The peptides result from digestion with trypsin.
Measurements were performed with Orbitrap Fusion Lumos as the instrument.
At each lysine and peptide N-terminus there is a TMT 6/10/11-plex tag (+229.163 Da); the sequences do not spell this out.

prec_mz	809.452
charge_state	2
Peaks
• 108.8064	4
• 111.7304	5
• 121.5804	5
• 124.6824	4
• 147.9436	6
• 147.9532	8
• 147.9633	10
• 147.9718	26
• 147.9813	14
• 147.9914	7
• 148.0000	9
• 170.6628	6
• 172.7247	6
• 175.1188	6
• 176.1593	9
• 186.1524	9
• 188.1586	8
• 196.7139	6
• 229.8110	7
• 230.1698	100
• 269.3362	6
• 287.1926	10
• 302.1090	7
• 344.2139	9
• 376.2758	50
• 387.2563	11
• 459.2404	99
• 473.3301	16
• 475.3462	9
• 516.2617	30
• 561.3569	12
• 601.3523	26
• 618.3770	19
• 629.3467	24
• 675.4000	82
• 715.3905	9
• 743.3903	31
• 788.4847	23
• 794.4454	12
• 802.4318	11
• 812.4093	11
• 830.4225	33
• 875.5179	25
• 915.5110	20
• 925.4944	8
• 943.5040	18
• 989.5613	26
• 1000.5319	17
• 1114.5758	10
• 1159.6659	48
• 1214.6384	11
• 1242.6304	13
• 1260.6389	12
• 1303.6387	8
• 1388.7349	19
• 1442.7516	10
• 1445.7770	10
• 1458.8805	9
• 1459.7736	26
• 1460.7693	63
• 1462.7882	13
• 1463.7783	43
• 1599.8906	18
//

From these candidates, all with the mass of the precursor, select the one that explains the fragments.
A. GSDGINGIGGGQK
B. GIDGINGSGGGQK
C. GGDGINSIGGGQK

Choice C (GGDGINSIGGGQK).

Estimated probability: 99%
Fragment annotation: 376.2758 is y1 +K, 561.3569 is y3 +GQ, 618.3770 is y4 +G, 675.4000 is y5 +G, 788.4847 is y6 +I, 875.5179 is y7 +S, 989.5613 is y8 +N, 1159.6659 is y10 +GI, 287.1926 is b1 +G, 344.2139 is b2 +G, 459.2404 is b3 +D, 516.2617 is b4 +G, 629.3467 is b5 +I, 743.3903 is b6 +N, 830.4225 is b7 +S, 943.5040 is b8 +I, 1000.5319 is b9 +G, 1114.5758 is b11 +GG, 1242.6304 is b12 +Q, 601.3523 is y4-NH3, 812.4093 is b7-H2O, 925.4944 is b8-H2O, 715.3905 is a6, 802.4318 is a7, 915.5110 is a8, 1214.6384 is a12, 230.1698 is whole tag